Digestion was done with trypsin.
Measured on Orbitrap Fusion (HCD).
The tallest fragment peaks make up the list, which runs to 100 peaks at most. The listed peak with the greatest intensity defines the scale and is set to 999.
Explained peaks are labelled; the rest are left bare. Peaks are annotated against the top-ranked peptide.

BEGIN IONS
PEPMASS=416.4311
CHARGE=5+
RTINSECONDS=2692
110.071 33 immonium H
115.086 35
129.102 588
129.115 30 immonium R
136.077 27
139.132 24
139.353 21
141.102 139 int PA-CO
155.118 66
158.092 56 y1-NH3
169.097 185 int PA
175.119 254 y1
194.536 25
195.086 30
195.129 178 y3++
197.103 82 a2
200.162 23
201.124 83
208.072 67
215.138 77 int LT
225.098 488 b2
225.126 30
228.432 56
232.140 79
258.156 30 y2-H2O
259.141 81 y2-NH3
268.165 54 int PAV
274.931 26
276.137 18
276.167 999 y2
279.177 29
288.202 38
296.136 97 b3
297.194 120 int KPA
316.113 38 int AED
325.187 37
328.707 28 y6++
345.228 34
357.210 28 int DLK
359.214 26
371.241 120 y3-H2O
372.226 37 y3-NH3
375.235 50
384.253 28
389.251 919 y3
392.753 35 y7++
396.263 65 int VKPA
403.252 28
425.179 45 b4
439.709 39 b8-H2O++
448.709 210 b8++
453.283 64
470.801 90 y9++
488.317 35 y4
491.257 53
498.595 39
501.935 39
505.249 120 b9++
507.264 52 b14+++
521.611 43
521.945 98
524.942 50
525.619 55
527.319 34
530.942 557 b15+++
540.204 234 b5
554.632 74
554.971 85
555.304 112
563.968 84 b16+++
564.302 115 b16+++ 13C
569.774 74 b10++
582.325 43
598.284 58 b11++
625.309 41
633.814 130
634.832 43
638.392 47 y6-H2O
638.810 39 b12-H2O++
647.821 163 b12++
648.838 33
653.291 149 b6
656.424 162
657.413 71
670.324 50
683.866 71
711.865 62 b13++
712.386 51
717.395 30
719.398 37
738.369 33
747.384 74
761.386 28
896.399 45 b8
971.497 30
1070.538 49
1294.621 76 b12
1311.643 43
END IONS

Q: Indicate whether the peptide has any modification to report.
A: Modifications to report: none.

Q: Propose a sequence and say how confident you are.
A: SHAEDLKDLEGVKPAVLTR (prob. 99%)

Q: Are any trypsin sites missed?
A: missed=1; after K7.

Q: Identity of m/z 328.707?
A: m/z 328.707 is identified as y6++, representing the last 6 residues (PAVLTR), charge 2+.